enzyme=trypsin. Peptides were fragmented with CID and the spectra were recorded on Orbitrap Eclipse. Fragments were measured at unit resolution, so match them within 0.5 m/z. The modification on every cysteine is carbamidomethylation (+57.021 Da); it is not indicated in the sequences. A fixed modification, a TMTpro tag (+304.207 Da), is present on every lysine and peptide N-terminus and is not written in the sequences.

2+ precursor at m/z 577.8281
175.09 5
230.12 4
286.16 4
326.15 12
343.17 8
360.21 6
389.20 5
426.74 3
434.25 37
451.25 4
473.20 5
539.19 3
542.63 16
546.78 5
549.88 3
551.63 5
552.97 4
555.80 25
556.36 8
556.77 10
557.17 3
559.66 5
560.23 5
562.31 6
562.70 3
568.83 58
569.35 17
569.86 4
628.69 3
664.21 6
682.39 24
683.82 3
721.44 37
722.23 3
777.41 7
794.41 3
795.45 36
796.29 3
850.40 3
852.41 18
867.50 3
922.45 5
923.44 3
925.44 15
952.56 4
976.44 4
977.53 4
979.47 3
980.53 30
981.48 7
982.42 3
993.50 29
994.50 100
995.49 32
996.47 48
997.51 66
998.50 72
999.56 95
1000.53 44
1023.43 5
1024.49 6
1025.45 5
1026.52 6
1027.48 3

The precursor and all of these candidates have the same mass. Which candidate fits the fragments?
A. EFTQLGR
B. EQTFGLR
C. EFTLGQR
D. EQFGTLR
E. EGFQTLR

Option C: EFTLGQR. How many b and y ions match? 7 for A, 6 for B, 9 for C, 7 for D and 7 for E.

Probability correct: 0.99
Assignments:
  175.09 y(1)
  286.16 y(2)-NH3
  343.17 y(3)-NH3
  360.21 y(3)
  434.25 b(1)
  473.20 y(4)
  556.36 y(5)-H2O
  568.83 p-H2O(2+)
  682.39 b(3)
  721.44 y(6)
  777.41 b(4)-H2O
  795.45 b(4)
  796.29 b(4) M+1
  852.41 b(5)
  952.56 a(6)
  980.53 b(6)
  981.48 b(6) M+1